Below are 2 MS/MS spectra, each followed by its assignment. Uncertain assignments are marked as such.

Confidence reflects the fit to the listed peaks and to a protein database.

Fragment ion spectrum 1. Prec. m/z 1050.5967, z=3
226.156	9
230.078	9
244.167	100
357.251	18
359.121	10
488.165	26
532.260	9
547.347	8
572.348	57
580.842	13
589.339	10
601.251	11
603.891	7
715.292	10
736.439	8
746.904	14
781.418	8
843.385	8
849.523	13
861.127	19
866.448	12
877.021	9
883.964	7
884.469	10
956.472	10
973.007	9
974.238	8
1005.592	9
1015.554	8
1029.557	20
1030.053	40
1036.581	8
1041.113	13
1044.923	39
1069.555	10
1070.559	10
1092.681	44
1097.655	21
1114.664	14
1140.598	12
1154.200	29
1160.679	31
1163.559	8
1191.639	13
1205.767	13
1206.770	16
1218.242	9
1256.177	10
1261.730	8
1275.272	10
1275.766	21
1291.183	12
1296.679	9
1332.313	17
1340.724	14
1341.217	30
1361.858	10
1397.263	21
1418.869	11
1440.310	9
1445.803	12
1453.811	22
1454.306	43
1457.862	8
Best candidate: no reliable match

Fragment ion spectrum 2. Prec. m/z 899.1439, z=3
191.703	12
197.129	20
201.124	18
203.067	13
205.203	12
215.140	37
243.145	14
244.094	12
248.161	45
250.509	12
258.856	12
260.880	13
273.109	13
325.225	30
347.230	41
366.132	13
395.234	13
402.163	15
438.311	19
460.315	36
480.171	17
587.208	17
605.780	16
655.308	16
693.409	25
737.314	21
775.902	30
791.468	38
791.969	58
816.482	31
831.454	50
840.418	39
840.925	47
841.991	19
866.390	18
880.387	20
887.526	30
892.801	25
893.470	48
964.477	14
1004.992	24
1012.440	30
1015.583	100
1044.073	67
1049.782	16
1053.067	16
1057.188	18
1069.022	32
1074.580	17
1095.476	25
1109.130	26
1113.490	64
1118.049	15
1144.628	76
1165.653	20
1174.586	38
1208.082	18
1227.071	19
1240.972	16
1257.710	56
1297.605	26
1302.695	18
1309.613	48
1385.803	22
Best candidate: unidentified

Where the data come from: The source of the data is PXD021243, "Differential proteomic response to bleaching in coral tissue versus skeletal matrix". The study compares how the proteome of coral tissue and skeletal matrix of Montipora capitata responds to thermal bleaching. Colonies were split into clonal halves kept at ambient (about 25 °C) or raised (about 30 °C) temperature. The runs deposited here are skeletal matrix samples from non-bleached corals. Sample details: organism: Montipora capitata; material: skeletal matrix; treatment: non-bleached. Digestion of the proteins employed trypsin. The measurements used Q Exactive as the mass spectrometer and HCD for fragmentation.